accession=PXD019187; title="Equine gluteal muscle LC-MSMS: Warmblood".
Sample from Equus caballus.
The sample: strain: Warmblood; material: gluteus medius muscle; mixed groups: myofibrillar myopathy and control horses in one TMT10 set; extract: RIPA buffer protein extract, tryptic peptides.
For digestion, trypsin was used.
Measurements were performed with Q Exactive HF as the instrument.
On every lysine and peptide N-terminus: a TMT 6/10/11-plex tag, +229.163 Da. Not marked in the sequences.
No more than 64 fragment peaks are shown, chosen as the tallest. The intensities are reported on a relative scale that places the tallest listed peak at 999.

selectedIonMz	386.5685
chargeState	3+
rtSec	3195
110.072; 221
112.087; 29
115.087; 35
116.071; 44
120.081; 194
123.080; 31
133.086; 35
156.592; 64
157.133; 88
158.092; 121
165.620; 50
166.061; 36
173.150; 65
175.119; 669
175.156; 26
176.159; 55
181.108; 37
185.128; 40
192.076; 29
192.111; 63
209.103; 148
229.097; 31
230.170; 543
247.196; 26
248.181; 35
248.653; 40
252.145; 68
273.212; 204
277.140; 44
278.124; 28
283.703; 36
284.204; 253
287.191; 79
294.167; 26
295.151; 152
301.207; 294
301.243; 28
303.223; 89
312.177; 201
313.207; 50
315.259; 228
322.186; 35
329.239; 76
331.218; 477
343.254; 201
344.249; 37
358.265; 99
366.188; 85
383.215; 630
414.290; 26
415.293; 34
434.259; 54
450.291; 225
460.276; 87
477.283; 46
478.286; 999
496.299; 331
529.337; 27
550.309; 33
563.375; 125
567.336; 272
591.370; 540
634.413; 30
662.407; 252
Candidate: TFLALAHR
How sure: 0.99
Close rivals: n/a
Modified residues: only the fixed ones
Monoisotopic mass: 1156.6920 Da
Mass error: -7.2 ppm
Intensity explained: 74%
Cleavages seen: 7 of 7
Protein: Ubiquinone biosynthesis O-methyltransferase, mitochondrial (COQ3, A0A9L0R060)
Protein's organism: Equus caballus
Residues the ladder does not order: none
Identified fragments: b2 478.286; y1 175.119; y3 383.215; cleaved tag 230.170; b3 591.370; b1 331.218; y4 496.299; y5 567.336; b4 662.407; a2 450.291; imm H 110.072; y2 312.177; imm F 120.081; y2-NH3 295.151; AH internal 209.103; a3 563.375; y1-NH3 158.092; a1 303.223; LA-CO internal 157.133; b2-H2O 460.276; y3-NH3 366.188; y2^2 156.592; y3^2 192.111; y4^2 248.653; LA internal 185.128; AH-CO internal 181.108; LAH internal 322.186; y5-NH3 550.309; a4 634.413; imm R-NH3 112.087; y2-H2O 294.167